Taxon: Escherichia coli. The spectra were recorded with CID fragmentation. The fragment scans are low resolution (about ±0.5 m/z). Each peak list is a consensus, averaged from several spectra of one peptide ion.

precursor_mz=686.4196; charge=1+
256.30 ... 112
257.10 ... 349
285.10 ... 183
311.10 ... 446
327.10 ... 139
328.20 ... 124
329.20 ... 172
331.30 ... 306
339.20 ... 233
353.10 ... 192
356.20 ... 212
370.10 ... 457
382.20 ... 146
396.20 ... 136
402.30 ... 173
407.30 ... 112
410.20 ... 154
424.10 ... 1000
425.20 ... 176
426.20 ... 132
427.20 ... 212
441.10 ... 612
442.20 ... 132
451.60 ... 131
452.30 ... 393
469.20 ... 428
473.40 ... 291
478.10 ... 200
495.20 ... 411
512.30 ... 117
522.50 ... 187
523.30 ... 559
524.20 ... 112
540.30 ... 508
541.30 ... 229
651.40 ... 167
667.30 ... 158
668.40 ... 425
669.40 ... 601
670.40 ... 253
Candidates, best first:
#1 VNAALAK (99%)
Modified residues: none
Monoisotopic mass: 685.4123 Da
Organism: Escherichia coli
Peak annotations: 285.10 b(3), 331.30 y(3), 356.20 b(4), 402.30 y(4), 441.10 a(5), 469.20 b(5), 473.40 y(5), 512.30 a(6), 540.30 b(6), 541.30 b(6) isotope, 668.40 parent-H2O